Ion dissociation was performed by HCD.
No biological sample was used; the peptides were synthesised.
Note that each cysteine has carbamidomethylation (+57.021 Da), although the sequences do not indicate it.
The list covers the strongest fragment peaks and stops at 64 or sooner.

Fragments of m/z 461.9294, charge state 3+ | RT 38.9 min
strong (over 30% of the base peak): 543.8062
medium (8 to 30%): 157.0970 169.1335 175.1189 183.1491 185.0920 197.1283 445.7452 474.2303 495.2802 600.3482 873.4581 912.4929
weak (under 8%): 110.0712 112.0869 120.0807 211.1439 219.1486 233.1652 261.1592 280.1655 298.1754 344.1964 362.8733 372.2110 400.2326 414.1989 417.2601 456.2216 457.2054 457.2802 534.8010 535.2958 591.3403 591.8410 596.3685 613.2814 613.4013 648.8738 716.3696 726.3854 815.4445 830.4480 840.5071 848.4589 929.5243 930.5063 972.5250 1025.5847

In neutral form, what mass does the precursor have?
The neutral mass is 1382.766 Da, from (m/z − 1.00728) × 3.

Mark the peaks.
175.12 -> y1, 474.23 -> y4, 372.21 -> y6^2+, 445.75 -> y7^2+, 495.28 -> y8^2+, 543.81 -> y9^2+, 362.87 -> y9^3+, 600.35 -> y10^2+, 648.87 -> y11^2+, 185.09 -> b2, 298.18 -> b3, 456.22 -> y4-H2O, 457.21 -> y4-NH3, 726.39 -> y6-NH3, 873.46 -> y7-NH3, 972.53 -> y8-NH3, 534.80 -> y9-H2O^2+, 535.30 -> y9-NH3^2+, 591.34 -> y10-H2O^2+, 280.17 -> b3-H2O, 157.10 -> a2, 169.13 -> PV-CO internal, 183.15 -> PL-CO internal, 197.13 -> PV internal, 211.14 -> PL internal, 233.17 -> FL-CO internal, 261.16 -> FL internal, 344.20 -> PVF internal, 417.26 -> FLR internal, 457.28 -> LPVF internal, 112.09 -> immonium R-NH3, 120.08 -> immonium F, 591.84 -> y10-H2O^2+ M+1

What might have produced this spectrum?
  SPLPVFLRPSDR	99%